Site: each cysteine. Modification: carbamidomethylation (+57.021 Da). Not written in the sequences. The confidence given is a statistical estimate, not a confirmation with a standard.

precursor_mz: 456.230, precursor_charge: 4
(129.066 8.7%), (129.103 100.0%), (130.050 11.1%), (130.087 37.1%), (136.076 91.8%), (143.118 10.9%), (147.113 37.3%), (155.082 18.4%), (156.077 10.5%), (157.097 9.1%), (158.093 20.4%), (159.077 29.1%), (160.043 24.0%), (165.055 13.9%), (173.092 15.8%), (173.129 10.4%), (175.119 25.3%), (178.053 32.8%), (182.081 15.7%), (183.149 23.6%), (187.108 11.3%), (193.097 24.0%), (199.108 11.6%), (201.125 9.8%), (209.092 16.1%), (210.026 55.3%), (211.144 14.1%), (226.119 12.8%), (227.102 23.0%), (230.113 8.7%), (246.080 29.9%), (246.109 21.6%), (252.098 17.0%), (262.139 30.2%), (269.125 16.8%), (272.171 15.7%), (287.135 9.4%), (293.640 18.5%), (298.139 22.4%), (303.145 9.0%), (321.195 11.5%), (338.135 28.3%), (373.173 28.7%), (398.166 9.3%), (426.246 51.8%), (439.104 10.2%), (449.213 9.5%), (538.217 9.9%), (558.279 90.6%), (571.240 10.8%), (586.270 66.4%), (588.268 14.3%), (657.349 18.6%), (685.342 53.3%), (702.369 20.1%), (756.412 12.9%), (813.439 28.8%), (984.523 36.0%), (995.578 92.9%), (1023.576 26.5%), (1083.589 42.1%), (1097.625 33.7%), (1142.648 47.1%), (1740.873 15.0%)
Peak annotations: 129.10 -> y1-H2O | 130.09 -> y1-NH3 | 136.08 -> Imm-Y | 147.11 -> y1 | 262.14 -> y2 | 293.64 -> b4²⁺ | 303.15 -> b2-NH3 | 373.17 -> y3-H2O | 449.21 -> b3 | 538.22 -> y4 | 558.28 -> a4 | 586.27 -> b4 | 657.35 -> a5 | 685.34 -> b5 | 813.44 -> b6 | 995.58 -> a8 | 1023.58 -> b8
Interpretation: YREHVKPLFNM(ox)EDK
Confidence: 99%
Molecular formula: C81H124N22O24S | Calculated monoisotopic mass: 1820.8880 Da | Share of listed intensity explained: 44% | Cleavages seen: 8 of 13 | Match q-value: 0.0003 | Peptide ends: one end was not made by the enzyme | Order not shown by the fragments: Y1-E3, P7-L8, F9-N10, M11-E12

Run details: Source organism: Homo sapiens. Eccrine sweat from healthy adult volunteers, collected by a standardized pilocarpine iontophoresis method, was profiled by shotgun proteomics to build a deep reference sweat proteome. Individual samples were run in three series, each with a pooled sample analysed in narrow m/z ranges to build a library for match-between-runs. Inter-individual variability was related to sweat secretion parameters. Recorded for this sample: material: eccrine sweat; clinical group: healthy. enzyme=trypsin. Note that the instrument was Q Exactive Plus. The peak lists were processed by MaxQuant, which moves fragments of known charge to their 1+ m/z.